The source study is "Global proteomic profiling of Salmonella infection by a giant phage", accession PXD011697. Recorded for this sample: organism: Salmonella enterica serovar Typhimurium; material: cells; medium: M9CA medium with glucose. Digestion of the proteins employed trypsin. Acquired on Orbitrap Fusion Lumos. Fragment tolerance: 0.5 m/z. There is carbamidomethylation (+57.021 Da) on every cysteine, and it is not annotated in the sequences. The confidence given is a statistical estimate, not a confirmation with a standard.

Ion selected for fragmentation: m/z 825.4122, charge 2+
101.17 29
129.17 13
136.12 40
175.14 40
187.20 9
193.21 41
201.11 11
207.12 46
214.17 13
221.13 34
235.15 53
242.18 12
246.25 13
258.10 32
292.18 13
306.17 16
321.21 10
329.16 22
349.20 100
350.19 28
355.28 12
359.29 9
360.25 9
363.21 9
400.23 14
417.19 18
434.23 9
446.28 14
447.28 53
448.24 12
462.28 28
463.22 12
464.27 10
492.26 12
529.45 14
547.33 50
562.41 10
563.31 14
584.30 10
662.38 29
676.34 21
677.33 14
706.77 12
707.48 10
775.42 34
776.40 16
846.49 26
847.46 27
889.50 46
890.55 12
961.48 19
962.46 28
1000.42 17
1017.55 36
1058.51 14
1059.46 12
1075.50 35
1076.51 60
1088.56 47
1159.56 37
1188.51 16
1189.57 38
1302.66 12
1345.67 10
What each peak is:
175.14 y1
360.25 y3
447.28 y4
562.41 y5
676.34 y6
775.42 y7
846.49 y8
961.48 y9
1075.50 y10
1188.51 y11
221.13 b2
349.20 b3
462.28 b4
1088.56 b10
1058.51 y10-NH3
529.45 y10-H2O²⁺
193.21 a2
321.21 a3
434.23 a4
547.33 a5
847.46 a8
136.12 imm(Y)
350.19 b3+i
448.24 y4+i
776.40 y7+i
Match: GYQLLNDAVNDSGKR
Probability correct: 99%
Modified residues: none | Molecular formula: C69H112N22O25 | Precursor mass error: -4.3 ppm | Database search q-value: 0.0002 | Measured neutral mass: 1648.810 Da | Order not fixed by the main ion series: G1-Y2, G13-K14